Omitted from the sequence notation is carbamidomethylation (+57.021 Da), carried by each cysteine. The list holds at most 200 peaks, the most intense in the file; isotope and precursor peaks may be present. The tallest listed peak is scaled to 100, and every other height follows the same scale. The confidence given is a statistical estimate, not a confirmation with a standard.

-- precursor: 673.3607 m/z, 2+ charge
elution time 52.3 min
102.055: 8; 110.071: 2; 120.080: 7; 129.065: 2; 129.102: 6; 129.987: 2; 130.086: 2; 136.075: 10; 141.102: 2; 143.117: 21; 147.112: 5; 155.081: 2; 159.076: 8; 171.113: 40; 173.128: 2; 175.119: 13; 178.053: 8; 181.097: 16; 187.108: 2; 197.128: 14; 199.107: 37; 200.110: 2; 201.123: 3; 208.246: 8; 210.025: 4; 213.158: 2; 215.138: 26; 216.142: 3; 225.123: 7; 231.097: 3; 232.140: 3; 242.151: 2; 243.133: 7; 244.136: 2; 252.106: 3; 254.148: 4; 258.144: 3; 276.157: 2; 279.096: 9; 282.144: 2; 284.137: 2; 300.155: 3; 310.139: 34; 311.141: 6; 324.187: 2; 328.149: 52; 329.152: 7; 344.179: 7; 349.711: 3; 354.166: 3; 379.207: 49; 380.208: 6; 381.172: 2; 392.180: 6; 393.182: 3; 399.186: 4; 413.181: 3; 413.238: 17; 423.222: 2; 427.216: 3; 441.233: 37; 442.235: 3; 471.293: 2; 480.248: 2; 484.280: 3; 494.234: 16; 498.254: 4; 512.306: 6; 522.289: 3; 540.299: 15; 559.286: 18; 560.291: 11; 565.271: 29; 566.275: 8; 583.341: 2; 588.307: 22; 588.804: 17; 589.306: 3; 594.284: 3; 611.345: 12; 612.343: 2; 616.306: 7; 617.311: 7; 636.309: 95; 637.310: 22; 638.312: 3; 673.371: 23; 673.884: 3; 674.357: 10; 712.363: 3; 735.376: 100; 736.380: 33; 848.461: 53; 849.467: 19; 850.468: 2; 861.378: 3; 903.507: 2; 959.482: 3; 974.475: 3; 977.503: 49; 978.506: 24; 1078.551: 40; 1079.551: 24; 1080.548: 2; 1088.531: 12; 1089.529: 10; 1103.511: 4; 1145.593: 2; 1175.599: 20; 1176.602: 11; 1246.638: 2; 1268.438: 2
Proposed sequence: VAPTEIVAADFGR
Posterior probability: 99%
Modifications: none
Monoisotopic mass: 1344.7038 Da
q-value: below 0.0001
Organism: Amycolatopsis mediterranei
Fragment ions: 102.055 E immonium | 120.080 F immonium | 143.117 a2 | 171.113 b2 | 175.119 y1 | 181.097 int. PT-H2O | 199.107 int. PT | 200.110 int. PT 13C | 213.158 int. IV | 215.138 int. EI-CO | 216.142 int. EI-CO 13C | 225.123 int. EI-H2O | 231.097 int. TE | 232.140 y2 | 242.151 int. VAA | 243.133 int. EI | 244.136 int. EI 13C | 310.139 int. PTE-H2O | 311.141 int. PTE-H2O 13C | 328.149 int. PTE | 329.152 int. PTE 13C | 344.179 int. TEI | 379.207 y3 | 380.208 y3 13C | 399.186 int. APTE | 413.238 int. EIVA | 441.233 int. PTEI | 442.235 int. PTEI 13C | 480.248 b5-H2O | 494.234 y4 | 498.254 b5 | 540.299 int. PTEIV | 565.271 y5 | 566.275 y5 13C | 588.307 y11++ | 588.804 y11++ 13C | 589.306 y11++ 13C2 | 636.309 y6 | 637.310 y6 13C | 638.312 y6 13C2 | 735.376 y7 | 736.380 y7 13C | 848.461 y8 | 849.467 y8 13C | 850.468 y8 13C2 | 977.503 y9 | 978.506 y9 13C | 1078.551 y10 | 1079.551 y10 13C | 1080.548 y10 13C2 | 1175.599 y11 | 1176.602 y11 13C | 1246.638 y12

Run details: This sample is of Amycolatopsis mediterranei S699 origin. Enzymatic digestion was performed using trypsin. Instrument = Q Exactive.